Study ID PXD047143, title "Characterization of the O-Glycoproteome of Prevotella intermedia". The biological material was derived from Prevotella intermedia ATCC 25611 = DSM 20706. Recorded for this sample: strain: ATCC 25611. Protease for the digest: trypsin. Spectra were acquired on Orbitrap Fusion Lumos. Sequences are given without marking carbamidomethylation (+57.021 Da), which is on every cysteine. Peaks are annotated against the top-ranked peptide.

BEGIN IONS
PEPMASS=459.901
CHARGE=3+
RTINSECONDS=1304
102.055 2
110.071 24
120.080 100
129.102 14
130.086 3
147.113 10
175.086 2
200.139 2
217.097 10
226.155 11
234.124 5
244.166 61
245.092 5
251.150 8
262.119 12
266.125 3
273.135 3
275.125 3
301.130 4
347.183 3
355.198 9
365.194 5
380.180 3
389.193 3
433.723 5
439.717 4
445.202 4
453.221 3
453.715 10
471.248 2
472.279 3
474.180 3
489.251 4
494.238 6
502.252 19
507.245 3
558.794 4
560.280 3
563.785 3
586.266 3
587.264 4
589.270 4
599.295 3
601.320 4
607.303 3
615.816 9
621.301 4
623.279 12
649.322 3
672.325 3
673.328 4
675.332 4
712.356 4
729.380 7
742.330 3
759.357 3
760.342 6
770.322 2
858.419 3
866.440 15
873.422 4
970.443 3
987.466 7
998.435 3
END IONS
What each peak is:
102.055: imm(E)
110.071: imm(H)
120.080: imm(F)
129.102: y1-H2O
130.086: y1-NH3
147.113: y1
226.155: y2-H2O
234.124: a2
244.166: y2
245.092: b2-NH3
251.150: int(LH)
262.119: b2
266.125: int(HQ)
275.125: int(HH)
355.198: y3-H2O
365.194: y6²⁺
389.193: b6²⁺
433.723: y7²⁺
445.202: b7-NH3²⁺
453.715: b7²⁺
472.279: y4
494.238: int(HQEV)
502.252: y8²⁺
558.794: y9²⁺
601.320: y5
615.816: y10²⁺
649.322: b5
712.356: y6-NH3
729.380: y6
866.440: y7
Possible identities:
- FNLHHQEVEPK [99%]
Modifications: none; Molecular formula: C62H92N18O18; Theoretical neutral mass: 1376.6837 Da; Explained intensity: 74%; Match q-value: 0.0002; Observed mass: 1376.681 Da; Peptide ends: one end was not made by the enzyme; Order taken from the database: V8-E9